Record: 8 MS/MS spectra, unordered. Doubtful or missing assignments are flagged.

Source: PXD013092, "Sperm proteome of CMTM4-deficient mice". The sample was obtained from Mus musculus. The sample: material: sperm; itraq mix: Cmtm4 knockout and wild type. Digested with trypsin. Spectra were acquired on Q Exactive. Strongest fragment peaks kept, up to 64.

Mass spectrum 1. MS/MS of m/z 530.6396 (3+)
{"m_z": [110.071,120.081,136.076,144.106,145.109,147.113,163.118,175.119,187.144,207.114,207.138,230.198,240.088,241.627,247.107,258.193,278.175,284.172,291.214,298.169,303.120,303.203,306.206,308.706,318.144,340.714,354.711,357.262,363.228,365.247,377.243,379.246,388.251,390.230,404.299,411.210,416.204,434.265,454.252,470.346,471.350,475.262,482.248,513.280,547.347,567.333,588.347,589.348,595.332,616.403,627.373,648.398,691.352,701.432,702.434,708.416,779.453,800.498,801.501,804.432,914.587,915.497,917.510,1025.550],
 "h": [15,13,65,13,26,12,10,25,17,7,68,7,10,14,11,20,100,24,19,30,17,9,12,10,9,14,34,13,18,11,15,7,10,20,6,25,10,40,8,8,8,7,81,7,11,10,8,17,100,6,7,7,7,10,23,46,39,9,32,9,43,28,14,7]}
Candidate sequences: unknown

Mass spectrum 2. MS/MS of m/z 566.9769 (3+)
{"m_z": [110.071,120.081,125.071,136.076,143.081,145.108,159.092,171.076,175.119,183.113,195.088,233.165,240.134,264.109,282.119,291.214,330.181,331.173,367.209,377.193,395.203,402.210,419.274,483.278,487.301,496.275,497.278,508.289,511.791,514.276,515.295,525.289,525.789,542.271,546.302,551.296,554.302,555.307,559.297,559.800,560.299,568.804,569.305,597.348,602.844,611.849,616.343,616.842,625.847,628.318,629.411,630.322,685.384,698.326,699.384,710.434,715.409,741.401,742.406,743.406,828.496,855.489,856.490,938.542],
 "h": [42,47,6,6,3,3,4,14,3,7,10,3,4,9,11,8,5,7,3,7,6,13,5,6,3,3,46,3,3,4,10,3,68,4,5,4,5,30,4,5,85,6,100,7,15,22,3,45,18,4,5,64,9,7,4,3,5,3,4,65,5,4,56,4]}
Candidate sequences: unidentified

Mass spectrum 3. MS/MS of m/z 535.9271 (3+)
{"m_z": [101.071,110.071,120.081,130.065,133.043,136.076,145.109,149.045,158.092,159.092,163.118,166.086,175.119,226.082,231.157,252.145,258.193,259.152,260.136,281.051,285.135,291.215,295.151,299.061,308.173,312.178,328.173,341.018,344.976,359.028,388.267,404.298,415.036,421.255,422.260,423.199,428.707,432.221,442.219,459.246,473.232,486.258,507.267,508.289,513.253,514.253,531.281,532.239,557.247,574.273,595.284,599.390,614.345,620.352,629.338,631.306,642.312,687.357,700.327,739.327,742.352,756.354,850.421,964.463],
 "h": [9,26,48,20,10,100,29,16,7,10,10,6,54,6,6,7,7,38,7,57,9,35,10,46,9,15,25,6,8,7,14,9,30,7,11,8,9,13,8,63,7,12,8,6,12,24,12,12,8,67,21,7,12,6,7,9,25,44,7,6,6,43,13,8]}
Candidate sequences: unassigned

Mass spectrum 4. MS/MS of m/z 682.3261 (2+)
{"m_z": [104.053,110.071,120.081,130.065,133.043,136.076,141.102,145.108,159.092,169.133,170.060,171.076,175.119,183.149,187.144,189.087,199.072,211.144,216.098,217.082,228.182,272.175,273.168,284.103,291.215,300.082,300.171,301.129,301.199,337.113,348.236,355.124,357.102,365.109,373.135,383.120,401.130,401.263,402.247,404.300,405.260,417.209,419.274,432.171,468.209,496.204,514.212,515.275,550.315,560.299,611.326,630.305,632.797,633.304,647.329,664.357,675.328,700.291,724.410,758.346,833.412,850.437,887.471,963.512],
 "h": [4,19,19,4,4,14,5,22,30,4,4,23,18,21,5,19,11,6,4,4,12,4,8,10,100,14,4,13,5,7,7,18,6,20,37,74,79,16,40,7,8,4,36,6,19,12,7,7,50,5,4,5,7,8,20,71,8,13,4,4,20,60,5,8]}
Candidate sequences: unidentified

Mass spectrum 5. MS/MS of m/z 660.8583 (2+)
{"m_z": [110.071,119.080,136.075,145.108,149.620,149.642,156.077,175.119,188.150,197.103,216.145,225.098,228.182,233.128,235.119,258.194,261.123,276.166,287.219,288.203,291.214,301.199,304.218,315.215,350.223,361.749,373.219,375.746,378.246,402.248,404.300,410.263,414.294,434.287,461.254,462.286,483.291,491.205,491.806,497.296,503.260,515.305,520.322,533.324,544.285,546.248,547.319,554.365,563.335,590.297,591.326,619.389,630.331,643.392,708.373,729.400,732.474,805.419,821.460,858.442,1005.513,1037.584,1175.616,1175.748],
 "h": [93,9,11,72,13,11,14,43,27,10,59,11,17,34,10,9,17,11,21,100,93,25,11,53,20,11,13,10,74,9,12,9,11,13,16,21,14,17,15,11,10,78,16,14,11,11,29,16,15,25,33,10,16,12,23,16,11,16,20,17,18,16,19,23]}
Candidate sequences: no peptide assigned

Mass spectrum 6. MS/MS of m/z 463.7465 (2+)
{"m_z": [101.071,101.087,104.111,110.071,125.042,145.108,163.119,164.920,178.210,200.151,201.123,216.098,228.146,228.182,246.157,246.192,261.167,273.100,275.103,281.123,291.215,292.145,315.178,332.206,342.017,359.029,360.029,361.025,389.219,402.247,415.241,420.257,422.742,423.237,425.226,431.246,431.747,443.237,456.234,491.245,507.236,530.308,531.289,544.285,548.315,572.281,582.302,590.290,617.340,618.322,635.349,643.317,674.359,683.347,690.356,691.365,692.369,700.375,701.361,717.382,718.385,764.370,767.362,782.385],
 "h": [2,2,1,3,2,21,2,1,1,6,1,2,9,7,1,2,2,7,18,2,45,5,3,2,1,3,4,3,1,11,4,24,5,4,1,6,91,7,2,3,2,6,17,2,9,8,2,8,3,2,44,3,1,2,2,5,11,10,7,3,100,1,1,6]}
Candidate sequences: unknown

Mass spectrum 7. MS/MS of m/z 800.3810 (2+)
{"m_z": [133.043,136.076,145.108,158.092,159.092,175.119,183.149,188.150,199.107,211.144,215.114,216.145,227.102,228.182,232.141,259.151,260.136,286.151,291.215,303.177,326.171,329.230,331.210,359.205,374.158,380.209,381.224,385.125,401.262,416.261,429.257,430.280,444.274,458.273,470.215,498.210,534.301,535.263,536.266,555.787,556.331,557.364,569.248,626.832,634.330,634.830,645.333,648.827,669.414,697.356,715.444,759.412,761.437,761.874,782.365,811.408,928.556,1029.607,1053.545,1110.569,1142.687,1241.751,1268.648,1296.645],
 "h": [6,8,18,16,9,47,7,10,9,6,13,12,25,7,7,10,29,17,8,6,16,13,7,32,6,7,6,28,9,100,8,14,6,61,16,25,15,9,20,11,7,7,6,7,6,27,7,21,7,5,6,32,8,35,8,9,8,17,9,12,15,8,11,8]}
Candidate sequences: no peptide assigned

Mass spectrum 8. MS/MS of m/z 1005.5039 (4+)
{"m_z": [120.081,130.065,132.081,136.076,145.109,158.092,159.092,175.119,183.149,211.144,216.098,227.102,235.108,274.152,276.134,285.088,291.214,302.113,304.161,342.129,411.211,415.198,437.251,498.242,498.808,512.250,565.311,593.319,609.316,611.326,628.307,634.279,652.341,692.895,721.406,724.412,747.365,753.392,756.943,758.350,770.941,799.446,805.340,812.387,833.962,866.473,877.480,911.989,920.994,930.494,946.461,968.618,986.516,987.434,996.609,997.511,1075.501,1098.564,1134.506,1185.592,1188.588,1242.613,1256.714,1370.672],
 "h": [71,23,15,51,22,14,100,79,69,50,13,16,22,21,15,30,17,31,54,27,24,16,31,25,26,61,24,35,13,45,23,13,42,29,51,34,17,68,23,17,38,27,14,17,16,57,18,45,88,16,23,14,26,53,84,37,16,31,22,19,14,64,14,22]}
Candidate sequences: unidentified